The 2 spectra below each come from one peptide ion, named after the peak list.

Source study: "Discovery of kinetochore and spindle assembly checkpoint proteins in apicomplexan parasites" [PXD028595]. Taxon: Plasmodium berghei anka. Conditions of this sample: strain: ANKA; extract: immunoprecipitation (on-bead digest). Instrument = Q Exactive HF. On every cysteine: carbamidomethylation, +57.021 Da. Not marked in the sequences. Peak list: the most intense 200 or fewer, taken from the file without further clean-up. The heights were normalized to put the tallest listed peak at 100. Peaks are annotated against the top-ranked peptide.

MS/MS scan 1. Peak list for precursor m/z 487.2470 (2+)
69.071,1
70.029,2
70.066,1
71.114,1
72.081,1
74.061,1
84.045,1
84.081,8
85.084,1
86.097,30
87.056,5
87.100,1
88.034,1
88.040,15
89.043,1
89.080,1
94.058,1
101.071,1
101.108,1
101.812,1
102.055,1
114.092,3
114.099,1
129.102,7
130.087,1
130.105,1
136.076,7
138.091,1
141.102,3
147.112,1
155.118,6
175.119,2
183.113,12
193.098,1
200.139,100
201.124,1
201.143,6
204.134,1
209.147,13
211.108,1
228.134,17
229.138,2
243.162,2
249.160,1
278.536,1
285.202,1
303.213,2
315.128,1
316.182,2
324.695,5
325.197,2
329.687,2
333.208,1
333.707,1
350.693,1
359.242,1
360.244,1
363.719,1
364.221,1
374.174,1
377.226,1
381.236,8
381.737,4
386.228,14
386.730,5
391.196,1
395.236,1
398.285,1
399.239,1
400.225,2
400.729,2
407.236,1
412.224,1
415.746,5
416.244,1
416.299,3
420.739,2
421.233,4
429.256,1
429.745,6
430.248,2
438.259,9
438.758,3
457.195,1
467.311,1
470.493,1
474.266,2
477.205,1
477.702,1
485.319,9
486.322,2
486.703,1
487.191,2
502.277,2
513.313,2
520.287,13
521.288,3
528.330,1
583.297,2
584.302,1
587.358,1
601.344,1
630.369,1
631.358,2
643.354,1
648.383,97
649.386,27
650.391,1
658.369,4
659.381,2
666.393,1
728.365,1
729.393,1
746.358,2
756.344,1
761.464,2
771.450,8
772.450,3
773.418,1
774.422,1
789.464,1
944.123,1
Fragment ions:
84.081 → Imm-K-NH3
85.084 → Imm-K-NH3 13C
86.097 → Imm-L/I
87.056 → a1
87.100 → Imm-L/I 13C
101.108 → Imm-K
136.076 → Imm-Y
175.119 → y1
200.139 → a2
201.143 → a2 13C
211.108 → b2-NH3
228.134 → b2
229.138 → b2 13C
324.695 → y5-H3PO4²⁺
325.197 → y5-H3PO4²⁺ 13C
381.236 → y6-H3PO4²⁺
381.737 → y6-H3PO4²⁺ 13C
391.196 → b6-H2O²⁺
421.233 → y6-H2O²⁺
438.259 → precursor-H3PO4²⁺
438.758 → precursor-H3PO4²⁺ 13C
520.287 → y4-H3PO4
521.288 → y4-H3PO4 13C
648.383 → y5-H3PO4
649.386 → y5-H3PO4 13C
650.391 → y5-H3PO4 13C2
728.365 → y5-H2O
746.358 → y5
761.464 → y6-H3PO4
Call: NIKLS[+79.9663]YR
Assignment confidence: very strong, 99%

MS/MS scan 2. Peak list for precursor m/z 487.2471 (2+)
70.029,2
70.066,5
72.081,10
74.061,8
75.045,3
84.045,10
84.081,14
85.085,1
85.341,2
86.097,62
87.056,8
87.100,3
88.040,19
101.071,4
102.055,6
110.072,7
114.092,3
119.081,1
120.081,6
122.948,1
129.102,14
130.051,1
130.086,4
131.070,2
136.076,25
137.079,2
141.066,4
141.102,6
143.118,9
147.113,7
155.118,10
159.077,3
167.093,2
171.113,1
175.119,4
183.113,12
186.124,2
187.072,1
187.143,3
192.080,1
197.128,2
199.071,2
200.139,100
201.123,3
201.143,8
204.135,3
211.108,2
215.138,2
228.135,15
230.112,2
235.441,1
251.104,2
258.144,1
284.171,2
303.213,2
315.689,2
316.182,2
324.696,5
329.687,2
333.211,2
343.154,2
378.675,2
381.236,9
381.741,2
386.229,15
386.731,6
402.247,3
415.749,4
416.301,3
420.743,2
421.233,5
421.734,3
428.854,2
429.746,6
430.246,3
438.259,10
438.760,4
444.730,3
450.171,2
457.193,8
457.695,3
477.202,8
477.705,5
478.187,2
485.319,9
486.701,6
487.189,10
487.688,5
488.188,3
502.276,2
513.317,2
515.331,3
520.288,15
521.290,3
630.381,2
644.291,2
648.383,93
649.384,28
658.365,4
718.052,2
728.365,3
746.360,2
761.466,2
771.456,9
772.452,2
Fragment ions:
84.081 → Imm-K-NH3
85.085 → Imm-K-NH3 13C
86.097 → Imm-L/I
87.056 → a1
87.100 → Imm-L/I 13C
129.102 → y1-H2O
130.086 → y1-NH3
136.076 → Imm-Y
137.079 → Imm-Y 13C
147.113 → y1
200.139 → a2
201.143 → a2 13C
211.108 → b2-NH3
228.135 → b2
303.213 → y2
324.696 → y5-H3PO4²⁺
381.236 → y6-H3PO4²⁺
381.741 → y6-H3PO4²⁺ 13C
416.301 → y3
438.259 → precursor-H3PO4²⁺
438.760 → precursor-H3PO4²⁺ 13C
485.319 → y4-H3PO4
648.383 → y5-H3PO4
649.384 → y5-H3PO4 13C
746.360 → y5
761.466 → y6-H3PO4
Call: NIYS[+79.9663]IRK
Assignment confidence: very strong, 99%